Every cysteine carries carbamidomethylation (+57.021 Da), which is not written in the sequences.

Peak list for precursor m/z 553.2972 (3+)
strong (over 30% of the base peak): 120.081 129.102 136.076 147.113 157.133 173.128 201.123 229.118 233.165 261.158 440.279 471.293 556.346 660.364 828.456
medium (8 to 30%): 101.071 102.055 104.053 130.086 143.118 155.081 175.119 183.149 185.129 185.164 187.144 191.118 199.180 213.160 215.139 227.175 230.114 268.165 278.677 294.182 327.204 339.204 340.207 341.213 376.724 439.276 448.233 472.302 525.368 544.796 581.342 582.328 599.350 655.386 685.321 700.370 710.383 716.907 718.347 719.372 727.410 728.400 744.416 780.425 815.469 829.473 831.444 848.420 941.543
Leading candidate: AITIAEEVSGMPGLAAK
Confidence: 0.90
Other candidates: n/a
PTMs: none
Elemental formula: C72H124N18O24S
Error: -3.5 ppm
Explained intensity: 27%
Bonds covered: 6 of 16
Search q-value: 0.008
Peak assignments: 102.06 (immonium E) | 104.05 (immonium M) | 129.10 (y1-H2O) | 130.09 (y1-NH3) | 147.11 (y1) | 157.13 (a2) | 185.13 (b2) | 201.12 (y2-NH3) | 268.17 (b3-H2O) | 278.68 (y6 2+) | 339.20 (internal-PGLA) | 556.35 (y6) | 599.35 (b6) | 710.38 (b7-H2O) | 744.42 (y8) | 831.44 (y9)
Apparently also in the isolation window: SIGPYSLITQQPLGGK (3+), giving 261.16 (y3) | 471.29 (y5) | 727.41 (y7) | 828.46 (y8) | 941.54 (y9)

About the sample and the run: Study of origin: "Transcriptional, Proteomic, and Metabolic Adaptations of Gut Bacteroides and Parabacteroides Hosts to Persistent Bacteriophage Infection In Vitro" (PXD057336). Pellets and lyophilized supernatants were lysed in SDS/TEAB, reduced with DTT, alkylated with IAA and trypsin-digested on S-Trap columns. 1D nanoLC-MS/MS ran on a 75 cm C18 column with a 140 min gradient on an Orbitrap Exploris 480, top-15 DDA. Digestion was done with trypsin. Acquired on Orbitrap Exploris 480 with HCD.